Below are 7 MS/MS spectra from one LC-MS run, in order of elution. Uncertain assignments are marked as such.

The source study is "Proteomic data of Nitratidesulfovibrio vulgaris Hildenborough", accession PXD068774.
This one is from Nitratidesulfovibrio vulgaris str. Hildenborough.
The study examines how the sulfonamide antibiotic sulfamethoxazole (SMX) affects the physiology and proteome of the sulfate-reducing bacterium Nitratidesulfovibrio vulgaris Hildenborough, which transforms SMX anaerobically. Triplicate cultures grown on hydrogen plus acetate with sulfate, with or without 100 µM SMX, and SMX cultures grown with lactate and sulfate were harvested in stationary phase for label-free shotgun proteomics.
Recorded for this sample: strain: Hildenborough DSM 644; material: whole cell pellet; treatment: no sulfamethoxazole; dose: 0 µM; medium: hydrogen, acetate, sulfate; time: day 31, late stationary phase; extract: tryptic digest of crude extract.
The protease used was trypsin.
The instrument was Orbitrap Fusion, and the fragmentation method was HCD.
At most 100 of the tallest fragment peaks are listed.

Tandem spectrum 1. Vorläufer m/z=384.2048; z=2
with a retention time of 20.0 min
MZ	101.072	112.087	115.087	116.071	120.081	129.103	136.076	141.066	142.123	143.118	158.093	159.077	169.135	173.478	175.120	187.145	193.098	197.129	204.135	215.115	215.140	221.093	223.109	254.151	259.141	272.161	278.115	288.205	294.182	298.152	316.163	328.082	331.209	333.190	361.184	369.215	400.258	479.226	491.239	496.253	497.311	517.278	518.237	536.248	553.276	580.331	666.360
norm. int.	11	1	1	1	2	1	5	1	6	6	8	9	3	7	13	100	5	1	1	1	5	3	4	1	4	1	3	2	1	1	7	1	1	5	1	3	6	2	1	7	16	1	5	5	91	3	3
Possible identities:
1. TIGYGTR [good, 90%]
What each peak is:
112.09: immonium R-NH3
136.08: immonium Y
141.07: int(GT-H2O)
158.09: y1-NH3+
159.08: int(GT)
175.12: y1+
187.15: a2+
193.10: int(GY-CO)
197.13: b2-H2O+
215.14: b2+
221.09: int(GY)
254.15: b3-H2O+
259.14: y2-NH3+
272.16: b3+
278.12: int(GYG)
316.16: y3-NH3+
333.19: y3+
479.23: y4-NH3+
496.25: y4+
536.25: y5-NH3+
553.28: y5+
666.36: y6+

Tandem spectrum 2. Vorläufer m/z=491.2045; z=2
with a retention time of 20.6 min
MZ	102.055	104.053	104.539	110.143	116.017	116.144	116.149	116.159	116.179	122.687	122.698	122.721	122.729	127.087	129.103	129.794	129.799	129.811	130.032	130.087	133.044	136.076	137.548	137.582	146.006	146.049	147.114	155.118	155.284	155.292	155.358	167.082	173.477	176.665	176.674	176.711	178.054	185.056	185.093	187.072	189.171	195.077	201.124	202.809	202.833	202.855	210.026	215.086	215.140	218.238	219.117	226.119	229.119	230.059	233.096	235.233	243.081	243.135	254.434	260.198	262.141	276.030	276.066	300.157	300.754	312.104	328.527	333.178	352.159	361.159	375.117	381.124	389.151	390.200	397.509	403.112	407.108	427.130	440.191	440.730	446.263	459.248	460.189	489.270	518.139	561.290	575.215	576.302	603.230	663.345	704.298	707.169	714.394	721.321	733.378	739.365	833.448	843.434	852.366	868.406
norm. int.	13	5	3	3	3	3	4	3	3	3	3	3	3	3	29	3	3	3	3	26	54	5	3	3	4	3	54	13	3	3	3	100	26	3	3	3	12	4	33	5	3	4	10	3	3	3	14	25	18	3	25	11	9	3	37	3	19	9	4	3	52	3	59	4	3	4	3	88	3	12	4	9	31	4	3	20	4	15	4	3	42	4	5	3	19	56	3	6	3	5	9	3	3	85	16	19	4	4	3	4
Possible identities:
1. EMC(+57.02)DIADK [firm, 99%]
What each peak is:
102.06: a1+
104.05: immonium M
129.10: y1-H2O+
130.09: y1-NH3+
133.04: immonium C(cam)
147.11: y1+
187.07: int(AD)
201.12: int(DI-CO)
229.12: int(DI)
233.10: a2+
243.08: b2-H2O+
262.14: y2+
276.07: int(C(+57.02)D)
300.16: int(DIA)
333.18: y3+
352.16: y6-H2O++
389.15: int(C(+57.02)DI)
403.11: b3-H2O+
407.11: int(MC(+57.02)D)
446.26: y4+
460.19: int(C(+57.02)DIA)
518.14: b4-H2O+
561.29: y5+
704.30: y6-NH3+
721.32: y6+
852.37: y7+

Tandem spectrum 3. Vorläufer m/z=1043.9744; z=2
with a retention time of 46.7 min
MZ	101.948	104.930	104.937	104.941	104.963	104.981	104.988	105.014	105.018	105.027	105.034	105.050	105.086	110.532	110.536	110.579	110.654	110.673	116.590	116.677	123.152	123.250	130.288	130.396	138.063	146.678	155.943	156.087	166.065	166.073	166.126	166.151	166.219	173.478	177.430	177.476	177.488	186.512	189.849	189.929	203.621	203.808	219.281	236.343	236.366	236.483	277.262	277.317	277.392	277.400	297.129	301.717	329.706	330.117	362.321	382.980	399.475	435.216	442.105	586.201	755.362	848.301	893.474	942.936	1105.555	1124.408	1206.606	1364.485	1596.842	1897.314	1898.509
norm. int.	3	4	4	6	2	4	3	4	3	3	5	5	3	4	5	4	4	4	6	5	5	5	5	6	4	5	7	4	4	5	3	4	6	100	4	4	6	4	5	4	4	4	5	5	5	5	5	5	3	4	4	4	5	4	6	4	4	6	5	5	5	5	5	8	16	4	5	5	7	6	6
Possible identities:
1. TTPYSTDDTPDPASVYGATK [tentative, 60%]
What each peak is:
893.47: y9+
942.94: y18++
1105.56: y11+
1206.61: y12+

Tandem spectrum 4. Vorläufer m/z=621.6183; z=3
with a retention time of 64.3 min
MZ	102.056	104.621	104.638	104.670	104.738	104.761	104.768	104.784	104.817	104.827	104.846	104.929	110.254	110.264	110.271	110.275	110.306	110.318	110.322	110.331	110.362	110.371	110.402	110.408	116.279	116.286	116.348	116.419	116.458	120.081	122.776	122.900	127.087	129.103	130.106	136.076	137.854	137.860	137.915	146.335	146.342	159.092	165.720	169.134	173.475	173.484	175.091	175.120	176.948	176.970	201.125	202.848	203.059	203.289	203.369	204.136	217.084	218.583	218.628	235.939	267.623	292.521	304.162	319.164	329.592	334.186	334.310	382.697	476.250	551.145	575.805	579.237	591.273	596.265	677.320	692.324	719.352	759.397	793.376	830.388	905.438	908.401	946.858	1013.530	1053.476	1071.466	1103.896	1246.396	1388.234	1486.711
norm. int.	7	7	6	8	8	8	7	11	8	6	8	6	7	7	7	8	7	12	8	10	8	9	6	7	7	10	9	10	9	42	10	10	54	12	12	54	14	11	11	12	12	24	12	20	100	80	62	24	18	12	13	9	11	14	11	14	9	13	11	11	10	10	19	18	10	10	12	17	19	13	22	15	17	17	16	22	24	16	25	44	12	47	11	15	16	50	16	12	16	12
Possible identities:
1. QGHLC(+57.02)PVYDTTDSVDR [firm, 98%]
What each peak is:
136.08: immonium Y
175.12: y1+
476.25: y4+
579.24: b5-NH3+
591.27: y5+
596.27: b5+
677.32: int(PVYDTT)
692.32: y6+
793.38: y7+
830.39: y14-H2O++
908.40: y8+
1071.47: y9+

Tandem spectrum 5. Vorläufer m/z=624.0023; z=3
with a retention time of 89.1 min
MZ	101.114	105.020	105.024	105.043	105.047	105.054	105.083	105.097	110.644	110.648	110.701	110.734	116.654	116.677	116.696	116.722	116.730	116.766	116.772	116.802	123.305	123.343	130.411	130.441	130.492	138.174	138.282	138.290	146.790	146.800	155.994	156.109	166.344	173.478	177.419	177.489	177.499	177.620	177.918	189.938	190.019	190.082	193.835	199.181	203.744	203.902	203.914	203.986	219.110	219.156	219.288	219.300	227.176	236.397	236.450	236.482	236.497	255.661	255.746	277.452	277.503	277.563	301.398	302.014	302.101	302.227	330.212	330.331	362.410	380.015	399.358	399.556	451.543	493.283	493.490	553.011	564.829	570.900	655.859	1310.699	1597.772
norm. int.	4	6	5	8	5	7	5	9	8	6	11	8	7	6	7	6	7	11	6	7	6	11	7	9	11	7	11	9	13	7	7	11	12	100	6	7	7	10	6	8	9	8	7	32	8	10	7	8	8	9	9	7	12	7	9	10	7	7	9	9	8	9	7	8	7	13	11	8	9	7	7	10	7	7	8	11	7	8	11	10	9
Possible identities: not identified

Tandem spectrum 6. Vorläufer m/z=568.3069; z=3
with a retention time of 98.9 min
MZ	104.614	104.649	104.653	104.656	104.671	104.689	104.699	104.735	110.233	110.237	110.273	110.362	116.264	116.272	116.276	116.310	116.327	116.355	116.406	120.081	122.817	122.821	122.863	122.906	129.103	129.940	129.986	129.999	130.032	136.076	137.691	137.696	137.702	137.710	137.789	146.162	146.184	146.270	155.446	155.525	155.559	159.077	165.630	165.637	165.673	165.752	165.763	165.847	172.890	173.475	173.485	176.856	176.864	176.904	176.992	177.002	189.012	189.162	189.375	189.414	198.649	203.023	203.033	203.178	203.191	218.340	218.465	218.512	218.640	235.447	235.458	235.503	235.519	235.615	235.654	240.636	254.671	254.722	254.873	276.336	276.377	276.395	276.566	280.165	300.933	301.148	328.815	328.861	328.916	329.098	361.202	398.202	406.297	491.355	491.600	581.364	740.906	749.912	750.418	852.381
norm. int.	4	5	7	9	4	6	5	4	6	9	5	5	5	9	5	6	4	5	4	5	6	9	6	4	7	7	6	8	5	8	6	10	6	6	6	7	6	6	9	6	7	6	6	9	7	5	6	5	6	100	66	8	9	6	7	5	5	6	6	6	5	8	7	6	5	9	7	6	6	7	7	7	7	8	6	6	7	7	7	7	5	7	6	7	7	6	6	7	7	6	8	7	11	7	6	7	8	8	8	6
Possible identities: unidentified

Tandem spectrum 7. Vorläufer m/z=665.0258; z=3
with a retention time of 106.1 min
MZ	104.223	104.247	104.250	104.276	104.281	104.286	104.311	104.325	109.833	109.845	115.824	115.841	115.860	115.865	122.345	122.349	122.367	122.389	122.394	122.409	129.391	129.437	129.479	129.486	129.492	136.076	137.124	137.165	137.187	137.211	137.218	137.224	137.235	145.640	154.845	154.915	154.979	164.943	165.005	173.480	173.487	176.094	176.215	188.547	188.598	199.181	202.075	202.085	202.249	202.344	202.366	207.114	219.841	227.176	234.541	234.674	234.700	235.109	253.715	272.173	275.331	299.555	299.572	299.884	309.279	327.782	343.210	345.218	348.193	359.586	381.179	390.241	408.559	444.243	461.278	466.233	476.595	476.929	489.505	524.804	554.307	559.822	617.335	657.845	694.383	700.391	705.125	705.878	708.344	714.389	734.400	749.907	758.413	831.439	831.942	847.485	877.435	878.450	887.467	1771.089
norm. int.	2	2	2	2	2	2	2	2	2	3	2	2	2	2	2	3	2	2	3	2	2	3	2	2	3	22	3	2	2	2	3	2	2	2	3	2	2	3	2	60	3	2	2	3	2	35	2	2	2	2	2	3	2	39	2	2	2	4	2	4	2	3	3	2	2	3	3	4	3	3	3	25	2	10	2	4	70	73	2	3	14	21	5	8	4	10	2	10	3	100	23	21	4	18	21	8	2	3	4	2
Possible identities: none found